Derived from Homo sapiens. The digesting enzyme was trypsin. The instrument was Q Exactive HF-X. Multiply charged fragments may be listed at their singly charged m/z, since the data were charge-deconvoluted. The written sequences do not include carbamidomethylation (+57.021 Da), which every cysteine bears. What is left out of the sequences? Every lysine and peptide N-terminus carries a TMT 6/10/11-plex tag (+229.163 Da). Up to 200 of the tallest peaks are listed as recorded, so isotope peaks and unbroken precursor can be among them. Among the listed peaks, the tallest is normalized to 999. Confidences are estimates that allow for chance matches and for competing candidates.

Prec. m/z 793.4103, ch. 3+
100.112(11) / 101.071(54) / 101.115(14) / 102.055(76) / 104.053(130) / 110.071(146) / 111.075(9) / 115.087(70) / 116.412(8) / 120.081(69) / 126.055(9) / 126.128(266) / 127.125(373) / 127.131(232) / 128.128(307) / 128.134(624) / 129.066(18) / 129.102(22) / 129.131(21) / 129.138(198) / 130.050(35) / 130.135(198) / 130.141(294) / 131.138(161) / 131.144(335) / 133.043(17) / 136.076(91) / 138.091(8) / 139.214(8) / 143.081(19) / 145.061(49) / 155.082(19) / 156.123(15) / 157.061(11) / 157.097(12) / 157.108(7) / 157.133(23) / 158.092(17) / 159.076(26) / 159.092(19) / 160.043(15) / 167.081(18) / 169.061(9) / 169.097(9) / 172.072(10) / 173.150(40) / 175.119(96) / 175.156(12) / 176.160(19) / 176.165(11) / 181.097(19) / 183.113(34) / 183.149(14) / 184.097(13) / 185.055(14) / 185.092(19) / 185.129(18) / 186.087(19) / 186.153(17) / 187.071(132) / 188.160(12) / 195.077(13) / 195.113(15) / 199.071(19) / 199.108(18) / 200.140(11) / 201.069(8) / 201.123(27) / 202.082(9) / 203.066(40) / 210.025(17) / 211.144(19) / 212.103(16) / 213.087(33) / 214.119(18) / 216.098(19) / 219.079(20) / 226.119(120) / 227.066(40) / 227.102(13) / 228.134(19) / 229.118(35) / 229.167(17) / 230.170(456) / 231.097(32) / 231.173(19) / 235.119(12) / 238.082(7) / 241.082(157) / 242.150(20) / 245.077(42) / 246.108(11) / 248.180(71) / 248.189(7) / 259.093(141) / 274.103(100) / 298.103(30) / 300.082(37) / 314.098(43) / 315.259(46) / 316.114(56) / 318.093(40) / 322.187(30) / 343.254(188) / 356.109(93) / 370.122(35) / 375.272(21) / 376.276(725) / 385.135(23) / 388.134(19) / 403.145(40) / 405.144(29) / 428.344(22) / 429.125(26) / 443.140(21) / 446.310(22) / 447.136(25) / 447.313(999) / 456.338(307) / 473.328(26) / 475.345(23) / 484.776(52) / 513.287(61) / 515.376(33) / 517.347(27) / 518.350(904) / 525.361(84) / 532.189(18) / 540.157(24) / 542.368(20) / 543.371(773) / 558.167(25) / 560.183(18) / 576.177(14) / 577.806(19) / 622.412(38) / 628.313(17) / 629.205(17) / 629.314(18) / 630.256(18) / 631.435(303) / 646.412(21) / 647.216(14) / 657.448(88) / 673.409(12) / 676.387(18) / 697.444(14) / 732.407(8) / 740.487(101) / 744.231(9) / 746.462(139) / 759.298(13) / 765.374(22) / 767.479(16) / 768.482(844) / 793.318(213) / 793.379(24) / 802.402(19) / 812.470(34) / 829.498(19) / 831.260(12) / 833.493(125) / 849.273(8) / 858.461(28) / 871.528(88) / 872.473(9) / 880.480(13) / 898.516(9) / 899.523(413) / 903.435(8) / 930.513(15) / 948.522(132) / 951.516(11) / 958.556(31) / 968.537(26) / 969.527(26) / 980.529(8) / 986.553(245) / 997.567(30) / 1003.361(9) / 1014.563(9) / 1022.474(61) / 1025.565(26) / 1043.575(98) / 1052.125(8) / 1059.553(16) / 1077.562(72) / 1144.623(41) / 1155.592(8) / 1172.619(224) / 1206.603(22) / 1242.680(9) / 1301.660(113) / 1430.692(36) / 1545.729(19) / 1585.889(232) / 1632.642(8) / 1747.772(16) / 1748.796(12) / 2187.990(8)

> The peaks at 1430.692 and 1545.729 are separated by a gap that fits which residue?
That is a gap of 115.037, so it matches aspartate (D) (residue mass 115.027).

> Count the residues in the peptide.
Peptide length = 18 residues.

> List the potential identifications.
#1 LLSPQMSGEEEDSDLAAK, 99%

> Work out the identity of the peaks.
imm Q (101.071), imm E (102.055), imm M (104.053), AA-CO internal (115.087), tag reporter (126.128), tag reporter (127.125), tag reporter (127.131), tag reporter (128.128), tag reporter (128.134), tag reporter (129.131), tag reporter (129.138), tag reporter (130.135), tag reporter (130.141), tag reporter (131.138), tag reporter (131.144), AA internal (143.081), SG internal (145.061), SP-CO internal (157.097), LA-CO internal (157.133), GE-CO internal (159.076), SP-H2O internal (167.081), GE-H2O internal (169.061), LS-H2O internal (183.113), DS-H2O internal (185.055), SP internal (185.092), LA internal (185.129), GE internal (187.071), MS-H2O internal (201.069), LS internal (201.123), DS internal (203.066), MS internal (219.079), PQ internal (226.119), ED-H2O internal (227.066), DL internal (229.118), intact tag (230.170), EE-CO internal (231.097), intact tag iso1 (231.173), EE-H2O internal (241.082), ED internal (245.077), EE internal (259.093), SGE internal (274.103), GEE-H2O internal (298.103), DSD-H2O internal (300.082), a1 (315.259), GEE internal (316.114), DSD internal (318.093), b1 (343.254), EEE-H2O internal (370.122), y1 (376.276), EEE internal (388.134), SGEE internal (403.145), MSGE internal (405.144), a2 (428.344), EDSD internal (447.136), y2 (447.313), b2 (456.338), a3 (515.376), y3 (518.350), b3-H2O (525.361), b3 (543.371), b4-H2O (622.412), PQMSGE internal (630.256), y4 (631.435), a5 (740.487), y5 (746.462), b5 (768.482), y6 (833.493), a6 (871.528), b6 (899.523), y7-H2O (930.513), y7 (948.522), a7 (958.556), b7-H2O (968.537), b7-NH3 (969.527), b7 (986.553), b8-H2O (1025.565), b8 (1043.575), y8-H2O (1059.553), y8 (1077.562), a9 (1144.623), b9-NH3 (1155.592), b9 (1172.619), y9 (1206.603), b10 (1301.660), b11 (1430.692), b12 (1545.729)